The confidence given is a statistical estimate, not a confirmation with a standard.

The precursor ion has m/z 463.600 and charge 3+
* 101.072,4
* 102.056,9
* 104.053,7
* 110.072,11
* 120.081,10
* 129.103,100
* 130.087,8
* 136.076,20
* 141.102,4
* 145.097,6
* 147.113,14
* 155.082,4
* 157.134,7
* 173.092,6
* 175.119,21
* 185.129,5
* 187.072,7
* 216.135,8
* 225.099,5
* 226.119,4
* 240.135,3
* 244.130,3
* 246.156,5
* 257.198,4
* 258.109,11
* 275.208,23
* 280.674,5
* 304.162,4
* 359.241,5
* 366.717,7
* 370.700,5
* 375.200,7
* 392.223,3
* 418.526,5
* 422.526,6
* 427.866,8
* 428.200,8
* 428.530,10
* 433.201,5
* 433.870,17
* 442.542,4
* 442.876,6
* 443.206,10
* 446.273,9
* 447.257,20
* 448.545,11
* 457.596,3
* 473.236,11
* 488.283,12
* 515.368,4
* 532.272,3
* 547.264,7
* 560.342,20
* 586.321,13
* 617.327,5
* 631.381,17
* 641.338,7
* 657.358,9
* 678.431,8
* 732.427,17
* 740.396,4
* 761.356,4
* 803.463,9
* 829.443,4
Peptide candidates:
* SKDAALATALGDKK, probability 90%
Calculated monoisotopic mass: 1387.7671 Da
Protein match: Lamin-B1 (LMNB1, P20700)
Residues: 144-157
Species: Homo sapiens
Residues whose order the peaks leave open: S1-K2, D3-A5, G11-D12
Ion assignments:
y1-18	129.103
y1-17	130.087
y1	147.113
b2	216.135
int. ATA-18	226.119
int. ATA	244.130
y2-18	257.198
int. DAA	258.109
y2	275.208
y5^2+	280.674
y7^2+	366.717
b8-18^2+	370.700
y4	447.257
parent-18^3+	457.596
b5	473.236
y5	560.342
b6	586.321
y6	631.381
b7	657.358
y7	732.427
b8-18	740.396
y8	803.463
b9	829.443

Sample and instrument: The origin of the sample is Homo sapiens. The sample: strain: K562; material: nuclear fraction; extract: total protein; method: nanoLC-MS/MS Q Exactive Plus, data-dependent. The experiment used HCD for fragmentation.